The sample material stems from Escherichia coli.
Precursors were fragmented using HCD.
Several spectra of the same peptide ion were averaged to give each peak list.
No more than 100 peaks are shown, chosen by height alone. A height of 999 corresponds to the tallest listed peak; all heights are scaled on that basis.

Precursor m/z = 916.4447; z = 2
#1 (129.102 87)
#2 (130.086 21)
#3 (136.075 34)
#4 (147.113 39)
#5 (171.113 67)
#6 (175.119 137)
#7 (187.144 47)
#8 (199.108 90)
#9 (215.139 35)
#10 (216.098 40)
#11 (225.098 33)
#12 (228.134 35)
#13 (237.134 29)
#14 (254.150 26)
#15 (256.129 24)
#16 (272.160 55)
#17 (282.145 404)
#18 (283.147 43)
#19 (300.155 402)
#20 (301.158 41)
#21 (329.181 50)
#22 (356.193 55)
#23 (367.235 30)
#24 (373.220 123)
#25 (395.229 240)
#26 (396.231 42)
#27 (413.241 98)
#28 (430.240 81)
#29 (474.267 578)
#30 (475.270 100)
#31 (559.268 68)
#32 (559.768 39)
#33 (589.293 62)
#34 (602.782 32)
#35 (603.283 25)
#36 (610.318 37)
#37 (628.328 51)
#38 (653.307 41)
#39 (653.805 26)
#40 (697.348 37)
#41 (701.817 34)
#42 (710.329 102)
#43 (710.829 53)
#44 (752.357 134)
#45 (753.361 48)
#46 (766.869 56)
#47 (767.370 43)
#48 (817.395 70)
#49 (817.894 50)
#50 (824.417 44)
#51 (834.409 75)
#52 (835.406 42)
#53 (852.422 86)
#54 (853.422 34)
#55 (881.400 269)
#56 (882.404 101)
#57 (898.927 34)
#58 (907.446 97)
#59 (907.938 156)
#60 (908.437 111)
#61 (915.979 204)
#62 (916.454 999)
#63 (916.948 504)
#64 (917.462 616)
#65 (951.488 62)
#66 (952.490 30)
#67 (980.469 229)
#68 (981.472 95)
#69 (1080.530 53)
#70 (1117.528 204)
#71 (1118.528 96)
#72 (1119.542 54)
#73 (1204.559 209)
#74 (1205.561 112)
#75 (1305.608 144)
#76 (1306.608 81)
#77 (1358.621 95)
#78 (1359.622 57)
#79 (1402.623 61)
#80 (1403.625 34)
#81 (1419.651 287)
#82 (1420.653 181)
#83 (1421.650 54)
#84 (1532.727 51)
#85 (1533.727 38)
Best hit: (fo)-GITINTSHVEYDTPTR (0.98)
Modifications: formylation on the N-terminus
Explained intensity: 94%
Bonds covered: 13 of 15
Peak assignments: 175.119 = y1, 373.220 = y3, 474.267 = y4, 589.293 = y5, 752.357 = y6, 881.400 = y7, 980.469 = y8, 1117.528 = y9, 559.268 = y9++, 1204.559 = y10, 602.782 = y10++, 1305.608 = y11, 653.307 = y11++, 1419.651 = y12, 710.329 = y12++, 1532.727 = y13, 766.869 = y13++, 817.395 = y14++, 199.108 = b2, 300.155 = b3, 413.241 = b4, 628.328 = b6, 852.422 = b8, 951.488 = b9, 1080.530 = b10, 1358.621 = b12, 356.193 = y3-NH3, 1402.623 = y12-NH3, 701.817 = y12-NH3++, 282.145 = b3-H2O, 395.229 = b4-H2O, 610.318 = b6-H2O, 697.348 = b7-H2O, 834.409 = b8-H2O, 171.113 = a2, 272.160 = a3, 824.417 = a8, 907.446 = parent-H2O++, 907.938 = parent-NH3++, 916.454 = parent++, 187.144 = int IT-CO, 215.139 = int IT, 216.098 = int NT, 225.098 = int SH, 228.134 = int IN, 237.134 = int HV, 329.181 = int TIN, 136.075 = imm Y, 283.147 = b3-H2O 13C, 301.158 = b3 13C, 396.231 = b4-H2O 13C, 475.270 = y4 13C, 559.768 = y9++ 13C, 603.283 = y10++ 13C, 653.805 = y11++ 13C, 710.829 = y12++ 13C, 753.361 = y6 13C, 767.370 = y13++ 13C, 817.894 = y14++ 13C, 835.406 = b8-H2O 13C, 853.422 = b8 13C, 882.404 = y7 13C, 908.437 = parent-NH3++ 13C, 916.948 = parent++ 13C, 917.462 = parent++ 13C2, 952.490 = b9 13C, 981.472 = y8 13C, 1118.528 = y9 13C, 1119.542 = y9 13C2, 1205.561 = y10 13C, 1306.608 = y11 13C, 1359.622 = b12 13C, 1403.625 = y12-NH3 13C, 1420.653 = y12 13C, 1421.650 = y12 13C2, 1533.727 = y13 13C